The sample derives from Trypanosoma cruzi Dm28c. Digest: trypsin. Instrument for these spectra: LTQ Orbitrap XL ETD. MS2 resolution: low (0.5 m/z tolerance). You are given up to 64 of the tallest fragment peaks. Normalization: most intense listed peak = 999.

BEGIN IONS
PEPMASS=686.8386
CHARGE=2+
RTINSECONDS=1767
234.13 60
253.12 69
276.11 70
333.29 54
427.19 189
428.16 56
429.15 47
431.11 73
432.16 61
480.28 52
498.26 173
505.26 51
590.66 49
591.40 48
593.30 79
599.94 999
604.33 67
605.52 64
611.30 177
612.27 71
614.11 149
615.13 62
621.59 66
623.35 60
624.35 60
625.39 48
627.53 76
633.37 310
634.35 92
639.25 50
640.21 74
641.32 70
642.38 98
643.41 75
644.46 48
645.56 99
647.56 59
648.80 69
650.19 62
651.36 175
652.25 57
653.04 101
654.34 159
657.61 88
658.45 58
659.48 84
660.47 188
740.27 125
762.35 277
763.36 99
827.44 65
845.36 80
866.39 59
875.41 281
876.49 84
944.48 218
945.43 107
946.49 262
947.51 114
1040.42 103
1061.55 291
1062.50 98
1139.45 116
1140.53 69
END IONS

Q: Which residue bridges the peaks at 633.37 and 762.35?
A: They sit 128.98 apart, and that matches glutamate (E) (residue mass 129.04).

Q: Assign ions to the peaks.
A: 234.13 -> y2 | 333.29 -> y3 | 427.19 -> b4 | 428.16 -> b4 isotope | 480.28 -> b5-H2O | 498.26 -> b5 | 593.30 -> b6-H2O | 599.94 -> y11^2+ | 611.30 -> b6 | 612.27 -> b6 isotope | 633.37 -> y6 | 634.35 -> y6 isotope | 740.27 -> b7 | 762.35 -> y7 | 763.36 -> y7 isotope | 827.44 -> b8 | 875.41 -> y8 | 876.49 -> y8 isotope | 946.49 -> y9 | 947.51 -> y9 isotope | 1040.42 -> b10 | 1061.55 -> y10 | 1062.50 -> y10 isotope | 1139.45 -> b11 | 1140.53 -> b11 isotope

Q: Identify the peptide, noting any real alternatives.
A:
1. SSHDALESNVVSK (confidence 99%)

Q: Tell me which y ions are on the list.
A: y2, y3, y6, y7, y8, y9, y10 and y11.

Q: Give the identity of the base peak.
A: m/z: 599.94 | Ion: y11^2+ | Description: the last 11 residues (HDALESNVVSK), charge 2+

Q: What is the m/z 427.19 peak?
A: m/z 427.19, ion b4, the first 4 residues (SSHD), charge 1+.

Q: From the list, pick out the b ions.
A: b4, b5, b6, b7, b8, b10 and b11.